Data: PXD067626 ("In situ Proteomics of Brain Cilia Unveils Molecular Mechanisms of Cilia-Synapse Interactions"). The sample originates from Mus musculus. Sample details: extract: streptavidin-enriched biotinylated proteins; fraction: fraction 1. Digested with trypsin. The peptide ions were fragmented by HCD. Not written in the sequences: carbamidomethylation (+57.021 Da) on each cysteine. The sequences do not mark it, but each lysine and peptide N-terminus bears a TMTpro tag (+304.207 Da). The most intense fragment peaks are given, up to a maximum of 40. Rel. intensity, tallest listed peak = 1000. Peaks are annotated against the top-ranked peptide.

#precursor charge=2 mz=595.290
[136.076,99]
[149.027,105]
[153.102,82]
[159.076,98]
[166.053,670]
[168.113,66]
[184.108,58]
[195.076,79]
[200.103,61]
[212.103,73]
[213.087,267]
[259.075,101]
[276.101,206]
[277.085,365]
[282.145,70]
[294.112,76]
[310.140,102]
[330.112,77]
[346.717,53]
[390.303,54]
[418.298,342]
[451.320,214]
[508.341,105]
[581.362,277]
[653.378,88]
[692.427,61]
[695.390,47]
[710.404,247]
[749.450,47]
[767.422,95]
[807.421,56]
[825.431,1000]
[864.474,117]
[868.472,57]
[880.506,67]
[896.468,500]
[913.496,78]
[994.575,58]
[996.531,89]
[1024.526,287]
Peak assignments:
y1+: 166.053
y2+: 294.112
b1+: 418.298
b2+: 581.362
b3+: 710.404
b4+: 825.431
b5+: 896.468
b6+: 1024.526
y2-H2O+: 276.101
y2-NH3+: 277.085
b4-H2O+: 807.421
a1+: 390.303
a5+: 868.472
a6+: 996.531
AQ internal: 200.103
immonium Y: 136.076
Peptide call: LYEDAQM[+15.9949]
Certainty: 99%
PTMs: oxidation on M7; Intensity explained: 67%; Bond coverage: 6 of 6; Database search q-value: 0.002; Stretches of unproven order: none